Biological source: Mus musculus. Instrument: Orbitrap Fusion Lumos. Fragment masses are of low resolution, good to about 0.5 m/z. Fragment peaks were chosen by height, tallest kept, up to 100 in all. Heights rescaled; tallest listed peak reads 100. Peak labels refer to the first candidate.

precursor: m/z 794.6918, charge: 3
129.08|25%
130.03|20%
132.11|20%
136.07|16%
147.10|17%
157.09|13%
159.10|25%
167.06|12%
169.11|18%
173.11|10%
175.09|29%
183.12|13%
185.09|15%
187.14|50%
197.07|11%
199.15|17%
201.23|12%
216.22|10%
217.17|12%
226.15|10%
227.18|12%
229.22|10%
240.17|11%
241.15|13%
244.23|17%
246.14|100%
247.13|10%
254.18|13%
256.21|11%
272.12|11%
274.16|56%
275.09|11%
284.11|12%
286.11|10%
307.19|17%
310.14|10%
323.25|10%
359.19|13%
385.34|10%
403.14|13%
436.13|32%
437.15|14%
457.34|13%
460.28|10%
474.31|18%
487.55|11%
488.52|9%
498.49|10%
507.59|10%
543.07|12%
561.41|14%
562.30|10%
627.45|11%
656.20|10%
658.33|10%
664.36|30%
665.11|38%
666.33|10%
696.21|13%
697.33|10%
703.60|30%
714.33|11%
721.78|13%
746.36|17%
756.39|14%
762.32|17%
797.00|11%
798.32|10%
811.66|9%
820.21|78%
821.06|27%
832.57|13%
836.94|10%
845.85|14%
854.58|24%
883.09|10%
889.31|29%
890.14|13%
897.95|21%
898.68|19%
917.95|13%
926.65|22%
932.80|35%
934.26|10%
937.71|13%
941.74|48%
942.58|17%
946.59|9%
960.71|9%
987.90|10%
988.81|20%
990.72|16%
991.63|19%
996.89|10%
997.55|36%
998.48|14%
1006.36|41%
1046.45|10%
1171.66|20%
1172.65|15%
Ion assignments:
ion	m/z
y1	175.09
y4	474.31
y5	561.41
y7	703.60
y8	832.57
y11	1171.66
y12^2	664.36
y15^2	820.21
y18^2	990.72
b2	274.16
b3	403.14
y18-98^2	941.74
y19-98^2	1006.36
a2	246.14
imm. W	159.10
y11 13C	1172.65
Assignment: SWESSS[Phospho]PVDRPELEAASPTTR
Reliability: 95%
Next best: none in contention
PTMs: phosphorylation on S6; Chemical formula: C97H153N28O40P; Monoisotopic mass: 2381.0536 Da; Precursor mass error: -0.0 ppm; Matched intensity: 30%; Cleavages seen: 10 of 20; Protein's organism: Mus musculus; Observed mass: 2381.054 Da; Stretches of unproven order: S1-W2, S4-S6, P7-D9, P11-L13, P18-T20